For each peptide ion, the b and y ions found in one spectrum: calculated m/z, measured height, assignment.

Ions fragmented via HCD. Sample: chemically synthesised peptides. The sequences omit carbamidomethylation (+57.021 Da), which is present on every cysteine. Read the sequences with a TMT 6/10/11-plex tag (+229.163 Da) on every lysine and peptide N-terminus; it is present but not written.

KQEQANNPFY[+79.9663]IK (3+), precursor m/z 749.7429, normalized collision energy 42
mz 294.22; int 9; ion b_1++
mz 358.25; int 12; ion b_2++
mz 376.28; int 100; ion y_1
mz 422.77; int 45; ion b_3++
mz 440.23; int 8; ion y_4++
mz 486.80; int 60; ion b_4++
mz 488.76; int 28; ion y_5++
mz 489.36; int 61; ion y_2
mz 522.32; int 29; ion b_5++
mz 579.34; int 60; ion b_6++
mz 587.43; int 21; ion b_1
mz 636.36; int 70; ion b_7++
mz 684.89; int 6; ion b_8++
mz 715.49; int 6; ion b_2
mz 732.39; int 48; ion y_3
mz 758.42; int 6; ion b_9++
mz 844.53; int 13; ion b_3
mz 879.46; int 23; ion y_4
mz 972.59; int 15; ion b_4
mz 976.51; int 33; ion y_5
mz 1043.62; int 6; ion b_5
mz 1157.67; int 14; ion b_6
mz 1271.71; int 11; ion b_7

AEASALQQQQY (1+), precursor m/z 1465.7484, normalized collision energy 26
mz 301.21; int 3; ion b_1
mz 430.25; int 14; ion b_2
mz 438.20; int 3; ion y_3
mz 501.29; int 17; ion b_3
mz 566.26; int 3; ion y_4
mz 588.32; int 21; ion b_4
mz 659.36; int 45; ion b_5
mz 694.32; int 4; ion y_5
mz 772.44; int 82; ion b_6
mz 807.40; int 4; ion y_6
mz 878.44; int 2; ion y_7
mz 900.50; int 100; ion b_7
mz 965.47; int 5; ion y_8
mz 1028.56; int 93; ion b_8
mz 1036.51; int 5; ion y_9
mz 1156.62; int 87; ion b_9
mz 1165.55; int 6; ion y_10
mz 1284.67; int 93; ion b_10

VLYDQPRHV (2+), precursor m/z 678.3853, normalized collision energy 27
mz 255.15; int 8; ion y_2
mz 329.24; int 23; ion b_1
mz 442.32; int 11; ion b_2
mz 508.30; int 8; ion y_4
mz 551.32; int 33; ion b_7++
mz 605.39; int 5; ion b_3
mz 619.85; int 43; ion b_8++
mz 636.36; int 98; ion y_5
mz 720.41; int 100; ion b_4
mz 751.38; int 6; ion y_6
mz 848.47; int 10; ion b_5
mz 914.45; int 7; ion y_7
mz 1027.53; int 16; ion y_8
mz 1101.63; int 3; ion b_7

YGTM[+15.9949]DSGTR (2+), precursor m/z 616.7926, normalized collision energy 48
mz 175.12; int 46; ion y_1
mz 276.17; int 4; ion y_2
mz 333.19; int 11; ion y_3
mz 393.23; int 13; ion b_1
mz 420.22; int 100; ion y_4
mz 450.26; int 11; ion b_2
mz 535.25; int 7; ion y_5
mz 551.30; int 16; ion b_3

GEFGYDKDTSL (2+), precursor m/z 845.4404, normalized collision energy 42
mz 219.13; int 3; ion y_2
mz 287.19; int 41; ion b_1
mz 416.23; int 100; ion b_2
mz 563.30; int 37; ion b_3
mz 564.29; int 6; ion y_8++
mz 620.32; int 45; ion b_4
mz 628.34; int 7; ion b_7++
mz 685.85; int 55; ion b_8++
mz 736.38; int 5; ion b_9++
mz 779.89; int 3; ion b_10++
mz 783.39; int 20; ion b_5
mz 792.47; int 48; ion y_5
mz 898.41; int 89; ion b_6
mz 907.49; int 15; ion y_6
mz 1070.56; int 8; ion y_7
mz 1127.58; int 10; ion y_8
mz 1274.65; int 6; ion y_9

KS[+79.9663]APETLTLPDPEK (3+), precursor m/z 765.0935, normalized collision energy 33
mz 301.69; int 14; ion y_3++
mz 376.28; int 18; ion y_1
mz 377.72; int 12; ion b_2++
mz 407.73; int 13; ion y_5++
mz 413.24; int 11; ion b_3++
mz 464.27; int 5; ion y_6++
mz 505.32; int 2; ion y_2
mz 526.28; int 10; ion b_5++
mz 576.81; int 4; ion b_6++
mz 602.37; int 100; ion y_3
mz 633.35; int 5; ion b_7++
mz 683.87; int 9; ion b_8++
mz 717.40; int 9; ion y_4
mz 740.41; int 19; ion b_9++
mz 814.45; int 72; ion y_5
mz 846.45; int 12; ion b_11++
mz 927.53; int 7; ion y_6
mz 1028.58; int 5; ion y_7

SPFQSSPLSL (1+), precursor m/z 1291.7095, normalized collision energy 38
mz 219.13; int 6; ion y_2
mz 317.20; int 100; ion b_1
mz 332.22; int 1; ion y_3
mz 414.26; int 4; ion b_2
mz 429.27; int 13; ion y_4
mz 516.30; int 2; ion y_5
mz 561.32; int 41; ion b_3
mz 689.38; int 72; ion b_4
mz 731.39; int 2; ion y_7
mz 776.41; int 49; ion b_5
mz 863.45; int 32; ion b_6
mz 960.50; int 1; ion b_7
mz 1073.58; int 5; ion b_8
mz 1160.61; int 3; ion b_9

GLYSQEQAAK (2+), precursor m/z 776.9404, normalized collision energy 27
mz 287.19; int 29; ion b_1
mz 376.28; int 100; ion y_1
mz 400.28; int 77; ion b_2
mz 447.31; int 70; ion y_2
mz 518.35; int 44; ion y_3
mz 563.34; int 64; ion b_3
mz 646.41; int 61; ion y_4
mz 650.37; int 27; ion b_4
mz 775.45; int 39; ion y_5
mz 903.51; int 22; ion y_6
mz 907.47; int 47; ion b_6
mz 990.54; int 50; ion y_7
mz 1035.53; int 26; ion b_7
mz 1106.57; int 28; ion b_8
mz 1153.61; int 34; ion y_8
mz 1177.61; int 32; ion b_9

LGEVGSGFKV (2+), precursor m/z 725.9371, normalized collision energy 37
mz 343.25; int 79; ion b_1
mz 400.28; int 30; ion b_2
mz 475.34; int 35; ion y_2
mz 529.32; int 100; ion b_3
mz 554.81; int 3; ion y_9++
mz 622.41; int 12; ion y_3
mz 628.39; int 39; ion b_4
mz 667.40; int 10; ion b_9++
mz 679.43; int 23; ion y_4
mz 685.41; int 17; ion b_5
mz 766.47; int 15; ion y_5
mz 772.44; int 13; ion b_6
mz 823.49; int 43; ion y_6
mz 829.46; int 11; ion b_7
mz 922.56; int 19; ion y_7
mz 976.53; int 9; ion b_8
mz 1051.60; int 4; ion y_8
mz 1108.62; int 15; ion y_9

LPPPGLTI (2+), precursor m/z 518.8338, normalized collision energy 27
mz 132.10; int 11; ion y_1
mz 233.15; int 100; ion y_2
mz 343.25; int 33; ion b_1
mz 440.31; int 11; ion b_2
mz 537.36; int 6; ion b_3
mz 691.43; int 84; ion b_5
mz 694.41; int 4; ion y_7
mz 804.52; int 90; ion b_6
mz 905.57; int 7; ion b_7

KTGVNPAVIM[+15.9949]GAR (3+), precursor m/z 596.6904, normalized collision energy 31
mz 175.12; int 17; ion y_1
mz 294.22; int 7; ion b_1++
mz 303.18; int 5; ion y_3
mz 344.74; int 6; ion b_2++
mz 373.25; int 13; ion b_3++
mz 415.73; int 11; ion y_8++
mz 422.79; int 38; ion b_4++
mz 450.21; int 3; ion y_4
mz 479.81; int 100; ion b_5++
mz 563.30; int 8; ion y_5
mz 563.85; int 41; ion b_7++
mz 613.39; int 58; ion b_8++
mz 662.37; int 10; ion y_6
mz 669.93; int 23; ion b_9++
mz 733.40; int 6; ion y_7
mz 743.45; int 8; ion b_10++
mz 745.50; int 2; ion b_3
mz 771.96; int 7; ion b_11++
mz 807.48; int 5; ion b_12++
mz 830.46; int 32; ion y_8
mz 844.57; int 8; ion b_4
mz 944.50; int 12; ion y_9
mz 958.61; int 14; ion b_5
mz 1100.59; int 4; ion y_11

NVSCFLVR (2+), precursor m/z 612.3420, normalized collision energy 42
mz 175.12; int 100; ion y_1
mz 274.19; int 9; ion y_2
mz 344.21; int 48; ion b_1
mz 387.27; int 5; ion y_3
mz 443.28; int 23; ion b_2
mz 530.31; int 20; ion b_3
mz 534.34; int 6; ion y_4
mz 690.34; int 45; ion b_4
mz 694.37; int 4; ion y_5
mz 781.40; int 9; ion y_6
mz 837.41; int 24; ion b_5
mz 880.47; int 5; ion y_7
mz 950.50; int 6; ion b_6

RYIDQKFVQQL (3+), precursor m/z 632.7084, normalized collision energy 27
mz 132.10; int 4; ion y_1
mz 260.16; int 13; ion y_2
mz 331.71; int 3; ion b_3++
mz 388.22; int 8; ion y_3
mz 389.23; int 100; ion b_4++
mz 453.26; int 3; ion b_5++
mz 631.88; int 13; ion b_6++
mz 705.42; int 12; ion b_7++
mz 754.95; int 32; ion b_8++
mz 818.98; int 35; ion b_9++
mz 883.01; int 5; ion b_10++
mz 1119.67; int 19; ion y_7